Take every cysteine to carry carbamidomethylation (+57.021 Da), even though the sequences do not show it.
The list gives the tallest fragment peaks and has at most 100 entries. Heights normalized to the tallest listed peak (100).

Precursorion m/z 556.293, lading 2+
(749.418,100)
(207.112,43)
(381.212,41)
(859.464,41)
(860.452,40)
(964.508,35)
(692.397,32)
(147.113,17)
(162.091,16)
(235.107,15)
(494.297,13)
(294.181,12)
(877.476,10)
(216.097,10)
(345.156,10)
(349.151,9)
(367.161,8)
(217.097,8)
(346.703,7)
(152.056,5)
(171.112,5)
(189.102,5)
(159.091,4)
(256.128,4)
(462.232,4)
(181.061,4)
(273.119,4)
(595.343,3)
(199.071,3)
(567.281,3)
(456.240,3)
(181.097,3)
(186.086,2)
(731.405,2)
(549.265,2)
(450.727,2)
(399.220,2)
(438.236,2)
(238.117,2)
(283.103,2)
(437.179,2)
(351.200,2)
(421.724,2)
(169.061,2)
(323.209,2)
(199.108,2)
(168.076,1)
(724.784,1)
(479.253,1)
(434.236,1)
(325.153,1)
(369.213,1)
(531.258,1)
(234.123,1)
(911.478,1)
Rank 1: FSQGPTLSFK
Posterior probability: 0.99
Chemical formula: C52H78N12O15
Theoretical neutral mass: 1110.5710 Da
Explained intensity: 84%
From protein: Brix domain-containing protein (lpd-6, O44991)
Protein's organism: Caenorhabditis elegans
Observed mass: 1110.571 Da
Residues whose order the peaks leave open: none
Marked peaks: y1 (147.113) | int PT-CO (171.112) | int PT-H2O (181.097) | int QG (186.086) | int PT (199.108) | a2 (207.112) | int SQ (216.097) | b2-H2O (217.097) | b2 (235.107) | int GPT-H2O (238.117) | int GPT (256.128) | int SQG (273.119) | y2 (294.181) | b3-H2O (345.156) | y6²⁺ (346.703) | int GPTL (369.213) | y3 (381.212) | int PTLS (399.220) | y4 (494.297) | y5 (595.343) | y6 (692.397) | y7-H2O (731.405) | y7 (749.418) | y8-H2O (859.464) | y8-NH3 (860.452) | y8 (877.476) | y9 (964.508)

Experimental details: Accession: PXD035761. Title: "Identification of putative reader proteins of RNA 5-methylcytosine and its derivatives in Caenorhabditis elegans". Species sampled: Caenorhabditis elegans. The sample: material: whole worm lysate, RNA bait pulldown; time: gravid adult; medium: NGM plates with E. coli HB101. Cleavage enzyme: trypsin. MS instrument: Q Exactive. Charge deconvolution was applied to those fragments whose charge was readable.